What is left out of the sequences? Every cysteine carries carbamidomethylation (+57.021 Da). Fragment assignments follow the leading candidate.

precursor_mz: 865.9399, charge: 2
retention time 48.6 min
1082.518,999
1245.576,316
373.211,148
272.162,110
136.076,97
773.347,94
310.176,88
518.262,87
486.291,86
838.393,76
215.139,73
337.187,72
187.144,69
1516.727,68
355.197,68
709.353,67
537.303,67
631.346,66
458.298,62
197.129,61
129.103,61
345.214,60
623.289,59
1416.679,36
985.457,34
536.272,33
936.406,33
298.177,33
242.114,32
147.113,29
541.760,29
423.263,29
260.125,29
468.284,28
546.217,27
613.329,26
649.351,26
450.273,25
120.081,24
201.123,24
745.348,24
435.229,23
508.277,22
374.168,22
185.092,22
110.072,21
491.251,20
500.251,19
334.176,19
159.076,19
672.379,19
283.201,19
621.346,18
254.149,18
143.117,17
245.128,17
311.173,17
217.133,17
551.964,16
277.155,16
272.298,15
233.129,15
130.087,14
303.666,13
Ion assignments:
147.113: y1
310.176: y2
423.263: y3
537.303: y4
709.353: y6
838.393: y7
985.457: y8
1082.518: y9
541.760: y9 2+
1245.576: y10
623.289: y10 2+
1516.727: y13
215.139: b2
373.211: b4
486.291: b5
649.351: b6
129.103: y1-H2O
130.087: y1-NH3
197.129: b2-H2O
298.177: b3-H2O
355.197: b4-H2O
468.284: b5-H2O
631.346: b6-H2O
187.144: a2
345.214: a4
458.298: a5
159.076: int. TG
217.133: int. PF-CO
242.114: int. TTG-H2O
245.128: int. PF
254.149: int. TGL-H2O
260.125: int. TTG
272.162: int. TGL
277.155: int. LY
334.176: int. GLY
374.168: int. PFE
546.217: int. PFEGD
120.081: imm F
136.076: imm Y
Peptide: ITTGLYPFEGDNIYK
Certainty: 99%
Calculated monoisotopic mass: 1729.8563 Da; Precursor error: +5.2 ppm; From protein: Serine/threonine-protein kinase STK11 (STK11, Q15831); Residues: 248-262; Organism: Homo sapiens

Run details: Taxonomy: Homo sapiens. Fragmentation method: HCD.